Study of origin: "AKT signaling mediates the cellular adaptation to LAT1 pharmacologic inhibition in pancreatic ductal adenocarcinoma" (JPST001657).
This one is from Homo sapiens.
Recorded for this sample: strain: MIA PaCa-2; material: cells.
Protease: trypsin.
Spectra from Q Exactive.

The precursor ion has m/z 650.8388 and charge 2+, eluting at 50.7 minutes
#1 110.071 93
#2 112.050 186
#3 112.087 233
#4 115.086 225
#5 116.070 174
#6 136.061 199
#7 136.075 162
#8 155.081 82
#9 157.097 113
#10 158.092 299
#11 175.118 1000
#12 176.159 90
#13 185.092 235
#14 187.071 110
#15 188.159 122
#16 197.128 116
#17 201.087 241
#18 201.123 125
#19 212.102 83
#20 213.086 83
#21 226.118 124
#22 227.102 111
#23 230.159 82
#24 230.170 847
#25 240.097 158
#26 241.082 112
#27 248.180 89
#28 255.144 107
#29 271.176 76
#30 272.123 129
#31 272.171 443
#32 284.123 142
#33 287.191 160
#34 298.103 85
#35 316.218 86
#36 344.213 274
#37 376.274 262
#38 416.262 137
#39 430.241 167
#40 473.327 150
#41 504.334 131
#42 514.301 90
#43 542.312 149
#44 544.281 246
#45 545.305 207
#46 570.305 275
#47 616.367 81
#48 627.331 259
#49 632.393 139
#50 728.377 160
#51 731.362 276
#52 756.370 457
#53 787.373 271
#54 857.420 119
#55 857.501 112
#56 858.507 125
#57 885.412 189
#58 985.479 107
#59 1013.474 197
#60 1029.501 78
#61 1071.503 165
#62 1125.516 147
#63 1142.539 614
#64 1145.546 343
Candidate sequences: {"(+229.16)-GGPEGEEQIR": "99%"}
Modifications: a TMT 6/10/11-plex tag on the N-terminus
Protein match: Vinculin (VCL, P18206)
Protein positions: 400-409
Species: Homo sapiens
Measured neutral mass: 1299.663 Da
Peaks accounted for: 112.087 = imm. R-NH3, 158.092 = y1-NH3+, 175.118 = y1+, 230.170 = tag ion, 271.176 = y2-NH3+, 284.123 = internal-GPE, 287.191 = b1+, 316.218 = a2+, 344.213 = b2+, 416.262 = y3+, 542.312 = a4+, 545.305 = y4+, 570.305 = b4+, 627.331 = b5+, 728.377 = a6+, 731.362 = y6+, 756.370 = b6+, 857.420 = a7+, 885.412 = b7+, 985.479 = a8+, 1013.474 = b8+